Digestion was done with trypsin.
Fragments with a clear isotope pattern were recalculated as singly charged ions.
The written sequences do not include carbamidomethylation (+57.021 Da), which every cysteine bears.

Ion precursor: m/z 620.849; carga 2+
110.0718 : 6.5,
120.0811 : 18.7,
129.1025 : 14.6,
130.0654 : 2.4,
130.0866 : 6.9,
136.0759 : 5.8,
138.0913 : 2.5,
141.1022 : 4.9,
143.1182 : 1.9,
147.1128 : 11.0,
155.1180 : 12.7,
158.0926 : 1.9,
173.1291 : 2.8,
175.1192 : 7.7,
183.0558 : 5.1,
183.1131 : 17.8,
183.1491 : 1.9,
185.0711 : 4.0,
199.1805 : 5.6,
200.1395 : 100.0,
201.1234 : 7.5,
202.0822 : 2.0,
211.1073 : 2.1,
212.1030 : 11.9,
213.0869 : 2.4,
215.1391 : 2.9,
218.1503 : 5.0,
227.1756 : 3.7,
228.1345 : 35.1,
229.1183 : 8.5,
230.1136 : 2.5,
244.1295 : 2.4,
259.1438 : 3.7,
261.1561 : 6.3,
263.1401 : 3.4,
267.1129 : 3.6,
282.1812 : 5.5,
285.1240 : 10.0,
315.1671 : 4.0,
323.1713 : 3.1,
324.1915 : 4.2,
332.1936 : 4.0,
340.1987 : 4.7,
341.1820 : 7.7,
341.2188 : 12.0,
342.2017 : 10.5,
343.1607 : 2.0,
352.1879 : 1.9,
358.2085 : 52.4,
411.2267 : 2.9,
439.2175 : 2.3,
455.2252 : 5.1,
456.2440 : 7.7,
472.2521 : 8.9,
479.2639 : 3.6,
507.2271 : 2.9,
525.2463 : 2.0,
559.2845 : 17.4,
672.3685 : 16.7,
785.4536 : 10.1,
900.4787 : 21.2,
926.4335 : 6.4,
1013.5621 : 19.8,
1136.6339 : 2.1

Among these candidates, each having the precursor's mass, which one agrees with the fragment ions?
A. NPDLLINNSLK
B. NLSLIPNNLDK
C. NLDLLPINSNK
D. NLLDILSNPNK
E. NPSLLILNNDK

NLLDILSNPNK, listed as D. The matched b and y ions number 2 for A, 4 for B, 8 for C, 12 for D and 2 for E.

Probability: 99%
Fragment assignments:
mz,ion
129.10,y1-H2O
130.09,y1-NH3
147.11,y1
173.13,int LS-CO
183.11,int LS-H2O
199.18,int LL-CO
200.14,a2
201.12,int LS
202.08,int SN
211.11,b2-NH3
212.10,int NP
227.18,int LL
228.13,b2
229.12,int LD
244.13,y2-NH3
261.16,y2
315.17,int LSN
324.19,b3-NH3
340.20,y3-H2O
341.18,y3-NH3
341.22,b3
342.20,int LLD
358.21,y3
439.22,b4-NH3
455.23,y4-NH3
456.24,b4
472.25,y4
559.28,y5
672.37,y6
785.45,y7
900.48,y8
1013.56,y9